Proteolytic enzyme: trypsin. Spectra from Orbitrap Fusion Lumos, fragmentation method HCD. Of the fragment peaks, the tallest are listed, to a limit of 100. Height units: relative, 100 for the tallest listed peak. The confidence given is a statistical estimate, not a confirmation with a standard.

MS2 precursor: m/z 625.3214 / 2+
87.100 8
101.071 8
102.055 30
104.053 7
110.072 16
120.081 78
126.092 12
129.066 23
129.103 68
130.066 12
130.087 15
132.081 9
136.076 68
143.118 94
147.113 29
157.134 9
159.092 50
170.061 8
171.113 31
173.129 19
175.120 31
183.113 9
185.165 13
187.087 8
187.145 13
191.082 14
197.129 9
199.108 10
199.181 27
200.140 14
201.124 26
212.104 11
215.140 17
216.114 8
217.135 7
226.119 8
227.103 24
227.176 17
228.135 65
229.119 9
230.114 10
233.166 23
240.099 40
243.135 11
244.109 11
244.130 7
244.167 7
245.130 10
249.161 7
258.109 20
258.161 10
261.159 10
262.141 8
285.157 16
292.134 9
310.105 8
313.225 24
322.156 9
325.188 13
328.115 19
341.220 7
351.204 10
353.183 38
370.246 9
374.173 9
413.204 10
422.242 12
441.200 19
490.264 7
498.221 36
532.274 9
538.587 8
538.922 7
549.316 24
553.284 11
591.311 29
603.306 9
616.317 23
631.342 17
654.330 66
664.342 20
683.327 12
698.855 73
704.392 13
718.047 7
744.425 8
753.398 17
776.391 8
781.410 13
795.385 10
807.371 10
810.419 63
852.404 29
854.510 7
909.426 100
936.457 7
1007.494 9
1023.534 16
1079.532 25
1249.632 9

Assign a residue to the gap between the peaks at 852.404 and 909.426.
The spacing comes out at 57.022. That corresponds to glycine (G), residue mass 57.021.

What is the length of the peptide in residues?
13 amino acid residues.

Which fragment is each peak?
909.426 y9, 143.118 a2, 120.081 imm F, 228.135 b3, 175.120 y1, 171.113 b2, 852.404 y8, 1079.532 y11, 549.316 y5, 313.225 a4, 616.317 parent-H2O 2+, 664.342 y6, 285.157 int. GLGG, 200.140 a3, 683.327 b8-H2O, 795.385 y7, 1249.632 parent, 104.053 imm M, 341.220 b4

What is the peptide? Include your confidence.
{"GIGLGGMDGGLFR": "near certain"}

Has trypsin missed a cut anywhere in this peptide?
There are none.